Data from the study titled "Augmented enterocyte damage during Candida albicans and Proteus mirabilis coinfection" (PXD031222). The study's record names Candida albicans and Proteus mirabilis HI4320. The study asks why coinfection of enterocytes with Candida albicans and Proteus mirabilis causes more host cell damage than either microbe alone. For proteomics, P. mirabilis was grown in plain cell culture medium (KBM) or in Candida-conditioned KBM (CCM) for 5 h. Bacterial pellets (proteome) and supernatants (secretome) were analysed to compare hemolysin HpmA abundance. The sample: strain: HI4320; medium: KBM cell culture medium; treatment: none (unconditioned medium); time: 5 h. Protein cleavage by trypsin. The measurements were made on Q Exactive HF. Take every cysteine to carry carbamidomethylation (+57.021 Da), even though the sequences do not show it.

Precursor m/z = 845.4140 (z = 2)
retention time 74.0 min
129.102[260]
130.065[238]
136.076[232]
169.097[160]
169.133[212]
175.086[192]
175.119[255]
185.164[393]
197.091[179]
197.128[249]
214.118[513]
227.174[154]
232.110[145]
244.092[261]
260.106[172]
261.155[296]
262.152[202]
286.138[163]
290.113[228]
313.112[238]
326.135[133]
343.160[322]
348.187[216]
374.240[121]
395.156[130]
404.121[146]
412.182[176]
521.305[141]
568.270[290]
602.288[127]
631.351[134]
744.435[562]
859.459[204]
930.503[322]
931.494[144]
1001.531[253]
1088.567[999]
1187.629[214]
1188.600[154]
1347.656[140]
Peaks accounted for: 175.119 = y1+; 197.091 = b2-NH3+; 214.118 = b2+; 232.110 = CV-CO internal; 244.092 = NE internal; 260.106 = CV internal; 262.152 = y2+; 326.135 = b3-NH3+; 343.160 = b3+; 404.121 = NEC internal; 631.351 = y5+; 744.435 = y6+; 859.459 = y7+; 930.503 = y8+; 1001.531 = y9+; 1088.567 = y10+; 1187.629 = y11+; 1347.656 = y12+
Shortlist:
1. VNECVSAADLQQLSR (prob. 99%)
Mods: only the fixed ones | Matched intensity: 53% | Bond coverage: 11 of 14 | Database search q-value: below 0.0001 | From protein: Succinyl-diaminopimelate desuccinylase (dapE, B4EY70) | Protein positions: 351-365 | Species: Proteus mirabilis | Observed mass: 1688.813 Da | Stretches of unproven order: V1-N2, Q11-L13